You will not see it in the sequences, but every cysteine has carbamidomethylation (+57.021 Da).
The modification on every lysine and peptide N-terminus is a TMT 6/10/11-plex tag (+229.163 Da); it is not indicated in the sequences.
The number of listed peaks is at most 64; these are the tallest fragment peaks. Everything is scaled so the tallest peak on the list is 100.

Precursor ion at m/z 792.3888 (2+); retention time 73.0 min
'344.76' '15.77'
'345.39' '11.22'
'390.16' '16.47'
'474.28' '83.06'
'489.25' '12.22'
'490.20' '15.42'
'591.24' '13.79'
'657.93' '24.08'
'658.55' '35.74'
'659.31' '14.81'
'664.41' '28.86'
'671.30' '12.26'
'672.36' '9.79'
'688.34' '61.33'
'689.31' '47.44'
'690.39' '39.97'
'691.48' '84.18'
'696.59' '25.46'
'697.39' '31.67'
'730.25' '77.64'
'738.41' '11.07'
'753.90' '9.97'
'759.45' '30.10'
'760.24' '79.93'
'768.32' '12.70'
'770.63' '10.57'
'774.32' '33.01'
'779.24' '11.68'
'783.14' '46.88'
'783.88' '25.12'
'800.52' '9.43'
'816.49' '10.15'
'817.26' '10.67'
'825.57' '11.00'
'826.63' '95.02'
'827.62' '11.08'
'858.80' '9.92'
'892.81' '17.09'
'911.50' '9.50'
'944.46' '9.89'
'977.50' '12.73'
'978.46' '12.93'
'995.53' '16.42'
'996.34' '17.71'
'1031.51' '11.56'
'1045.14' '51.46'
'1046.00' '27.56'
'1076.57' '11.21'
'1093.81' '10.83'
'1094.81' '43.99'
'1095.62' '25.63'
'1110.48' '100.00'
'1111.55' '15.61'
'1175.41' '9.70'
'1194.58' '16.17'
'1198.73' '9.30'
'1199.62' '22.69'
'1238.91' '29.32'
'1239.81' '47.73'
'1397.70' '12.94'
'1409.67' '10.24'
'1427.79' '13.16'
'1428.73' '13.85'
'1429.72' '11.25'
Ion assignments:
474.28 y4
816.49 y7
944.46 y8
1031.51 y9
1194.58 y10
390.16 b1
768.32 b4
995.53 b6
1110.48 b7
1409.67 b10
977.50 b6-H2O
978.46 b6-NH3
783.14 parent-H2O++
1111.55 b7 isotope
Best hit: CYSQNIDGLER, confident
Formula: C63[13C]4H107N18[15N]O23S
Cleavages seen: 7 of 10
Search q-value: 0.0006
Source protein: NAD-dependent protein deacetylase sirtuin-2 (PAPYR_8209, A0ABQ8UDP1)
Taxon: Paratrimastix pyriformis
Stretches of unproven order: N5-I6, G8-E10

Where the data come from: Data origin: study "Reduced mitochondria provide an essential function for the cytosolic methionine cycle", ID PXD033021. Taxonomy: Paratrimastix pyriformis. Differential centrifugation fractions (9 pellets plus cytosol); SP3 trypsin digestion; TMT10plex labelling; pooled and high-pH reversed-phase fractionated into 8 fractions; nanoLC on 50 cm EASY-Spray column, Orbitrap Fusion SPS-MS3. Experimental condition: material: cells; tmt channels: differential centrifugation subcellular fractions (LOPIT). The peptides result from digestion with trypsin. Precursors were fragmented using CID; instrument: Orbitrap Fusion. Fragment m/z values are accurate only to about 0.5.